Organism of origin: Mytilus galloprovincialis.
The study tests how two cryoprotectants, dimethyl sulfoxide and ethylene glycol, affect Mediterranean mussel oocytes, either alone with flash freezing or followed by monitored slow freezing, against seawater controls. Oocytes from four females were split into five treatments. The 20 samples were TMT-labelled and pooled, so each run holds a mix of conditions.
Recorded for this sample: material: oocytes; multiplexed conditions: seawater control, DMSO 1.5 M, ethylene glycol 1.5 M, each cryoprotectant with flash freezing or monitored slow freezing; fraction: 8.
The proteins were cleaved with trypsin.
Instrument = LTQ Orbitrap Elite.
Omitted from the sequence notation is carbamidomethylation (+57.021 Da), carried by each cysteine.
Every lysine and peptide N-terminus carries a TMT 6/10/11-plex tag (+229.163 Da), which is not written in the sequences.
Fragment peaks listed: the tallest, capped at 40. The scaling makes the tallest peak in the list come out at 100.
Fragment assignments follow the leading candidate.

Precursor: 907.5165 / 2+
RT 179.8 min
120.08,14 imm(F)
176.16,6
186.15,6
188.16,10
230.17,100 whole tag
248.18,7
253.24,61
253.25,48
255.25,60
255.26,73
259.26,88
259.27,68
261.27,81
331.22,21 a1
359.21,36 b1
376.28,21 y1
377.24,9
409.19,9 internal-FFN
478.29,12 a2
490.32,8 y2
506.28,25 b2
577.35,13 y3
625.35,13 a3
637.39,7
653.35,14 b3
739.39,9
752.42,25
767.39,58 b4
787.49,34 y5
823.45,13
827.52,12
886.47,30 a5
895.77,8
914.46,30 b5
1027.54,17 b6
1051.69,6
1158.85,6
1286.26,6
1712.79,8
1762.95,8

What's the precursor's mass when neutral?
1813.018 Da = 2 × (m/z − 1.00728).

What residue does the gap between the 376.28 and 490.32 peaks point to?
For a gap of 114.04, the match is asparagine (N), with residue mass 114.04.

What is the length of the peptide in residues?
11 residues.

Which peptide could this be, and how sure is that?
* EFFNFLPLSNK, near certain

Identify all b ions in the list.
b1, b2, b3, b4, b5 and b6.

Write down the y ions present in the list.
y1, y2, y3 and y5.

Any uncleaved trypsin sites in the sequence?
Missed sites: 0.